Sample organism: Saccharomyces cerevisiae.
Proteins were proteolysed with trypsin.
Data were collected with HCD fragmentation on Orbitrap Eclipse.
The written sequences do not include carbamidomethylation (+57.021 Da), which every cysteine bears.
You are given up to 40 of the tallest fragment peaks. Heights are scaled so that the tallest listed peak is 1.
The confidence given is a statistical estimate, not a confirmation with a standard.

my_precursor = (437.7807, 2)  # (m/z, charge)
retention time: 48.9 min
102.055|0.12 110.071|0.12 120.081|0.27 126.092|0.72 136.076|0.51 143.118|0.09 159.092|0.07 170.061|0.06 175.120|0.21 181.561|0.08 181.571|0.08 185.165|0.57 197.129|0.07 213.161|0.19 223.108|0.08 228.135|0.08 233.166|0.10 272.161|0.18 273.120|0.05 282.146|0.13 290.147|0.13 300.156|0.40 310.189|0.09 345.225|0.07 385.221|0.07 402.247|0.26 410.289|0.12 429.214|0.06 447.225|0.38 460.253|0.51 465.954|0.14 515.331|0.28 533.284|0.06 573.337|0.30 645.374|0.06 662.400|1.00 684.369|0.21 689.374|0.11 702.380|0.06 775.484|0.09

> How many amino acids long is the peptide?
Length: 7 residues.

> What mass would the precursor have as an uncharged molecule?
M = (m/z − 1.00728) × 2 = 873.547 Da.

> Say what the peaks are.
imm(F) 120.081, imm(K(ac)-NH3) 126.092, imm(K(ac)) 143.118, y1+ 175.120, a2+ 185.165, b2+ 213.161, y2+ 345.225, y3-NH3+ 385.221, y3+ 402.247, y4+ 515.331, y5-NH3+ 645.374, y5+ 662.400, y6+ 775.484

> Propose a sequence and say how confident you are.
VIFLGK[Acetyl]R (prob. 99%)

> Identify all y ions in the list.
y1, y2, y3, y4, y5 and y6.